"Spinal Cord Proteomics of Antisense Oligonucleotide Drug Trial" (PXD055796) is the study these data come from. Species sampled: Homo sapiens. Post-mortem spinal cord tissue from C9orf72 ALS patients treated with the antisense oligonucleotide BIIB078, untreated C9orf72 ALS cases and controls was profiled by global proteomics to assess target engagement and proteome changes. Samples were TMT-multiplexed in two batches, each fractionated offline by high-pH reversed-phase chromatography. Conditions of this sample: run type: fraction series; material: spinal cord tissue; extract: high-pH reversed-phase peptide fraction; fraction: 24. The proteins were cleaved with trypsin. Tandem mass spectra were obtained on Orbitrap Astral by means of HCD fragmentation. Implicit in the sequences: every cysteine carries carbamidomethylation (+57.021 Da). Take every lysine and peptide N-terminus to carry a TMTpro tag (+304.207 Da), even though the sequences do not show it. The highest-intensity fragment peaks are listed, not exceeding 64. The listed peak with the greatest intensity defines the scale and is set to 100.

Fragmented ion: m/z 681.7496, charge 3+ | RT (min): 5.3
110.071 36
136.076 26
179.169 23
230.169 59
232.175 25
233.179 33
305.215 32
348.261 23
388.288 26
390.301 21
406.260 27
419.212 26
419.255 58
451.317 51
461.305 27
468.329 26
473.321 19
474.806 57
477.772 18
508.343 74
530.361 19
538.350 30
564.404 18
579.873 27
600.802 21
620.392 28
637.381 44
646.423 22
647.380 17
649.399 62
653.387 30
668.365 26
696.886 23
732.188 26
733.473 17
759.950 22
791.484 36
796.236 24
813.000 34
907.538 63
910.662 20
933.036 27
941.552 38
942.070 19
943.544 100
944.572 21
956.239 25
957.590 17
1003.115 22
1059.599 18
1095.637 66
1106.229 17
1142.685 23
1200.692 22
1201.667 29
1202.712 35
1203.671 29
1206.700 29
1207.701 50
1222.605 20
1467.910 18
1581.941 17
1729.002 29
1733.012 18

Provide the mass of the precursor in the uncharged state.
In daltons, 2042.227, from (m/z − 1.00728) × 3.

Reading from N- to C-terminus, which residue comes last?
Lysine, i.e. K.

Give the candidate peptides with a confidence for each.
NPKPIFTEGK
Assignment confidence: 99%
Alternative assignments: none found

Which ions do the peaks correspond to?
  305.215 intact tag
  419.255 b1
  451.317 y1
  474.806 b3 2+
  508.343 y2
  579.873 b5 2+
  637.381 y3
  759.950 b8-NH3 2+
  813.000 y9 2+
  1095.637 y7